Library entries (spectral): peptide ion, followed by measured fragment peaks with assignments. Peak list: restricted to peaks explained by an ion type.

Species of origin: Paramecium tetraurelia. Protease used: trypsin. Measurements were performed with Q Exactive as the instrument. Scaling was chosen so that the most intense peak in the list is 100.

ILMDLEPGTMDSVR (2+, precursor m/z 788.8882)
102.056 (2) [imm E]
104.054 (4) [imm M]
175.120 (5) [y1+]
199.181 (21) [a2+]
201.125 (3) [int(DL-CO)]
227.176 (17) [b2+]
229.117 (4) [int(DL)]
243.134 (5) [int(LE)]
247.076 (6) [int(MD)]
358.162 (6) [int(DLE)]
361.219 (9) [y3+]
445.248 (1) [a4+]
473.246 (7) [b4+]
476.245 (1) [y4+]
489.203 (6) [int(MDLE)]
765.356 (5) [y7+]
845.383 (4) [y8-NH3+]
862.410 (100) [y8+]
973.435 (6) [y9-H2O+]
991.450 (20) [y9+]
1104.532 (13) [y10+]
1219.570 (12) [y11+]
1350.610 (13) [y12+]
Match probability: 99%